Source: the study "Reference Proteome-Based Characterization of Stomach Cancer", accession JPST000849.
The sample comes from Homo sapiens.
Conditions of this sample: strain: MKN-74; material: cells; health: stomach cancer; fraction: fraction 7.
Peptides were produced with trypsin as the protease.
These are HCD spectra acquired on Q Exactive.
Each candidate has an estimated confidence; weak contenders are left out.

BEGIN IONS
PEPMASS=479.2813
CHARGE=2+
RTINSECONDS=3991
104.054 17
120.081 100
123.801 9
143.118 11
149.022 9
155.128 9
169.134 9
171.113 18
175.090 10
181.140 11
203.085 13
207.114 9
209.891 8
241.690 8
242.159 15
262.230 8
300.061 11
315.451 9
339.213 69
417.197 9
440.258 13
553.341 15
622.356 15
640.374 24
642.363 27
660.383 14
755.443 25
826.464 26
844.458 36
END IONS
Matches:
1. LGFSLTPSK[Label:13C(6)15N(2)], probability 99%
Modified residues: a heavy SILAC label on K9; Molecular formula: C38[13C]6H72N8[15N]2O13; Precursor error: +6.1 ppm; Intensity explained: 63%; Bond coverage: 8 of 8; Precursor neutral mass: 956.548 Da; Residues the ladder does not order: none
Peak assignments: 120.081 (imm F), 339.213 (y3+), 844.458 (y8+), 826.464 (y8-H2O+), 640.374 (y6+), 171.113 (b2+), 242.159 (y2+), 622.356 (y6-H2O+), 553.341 (y5+), 440.258 (y4+), 143.118 (a2+), 155.128 (y1+)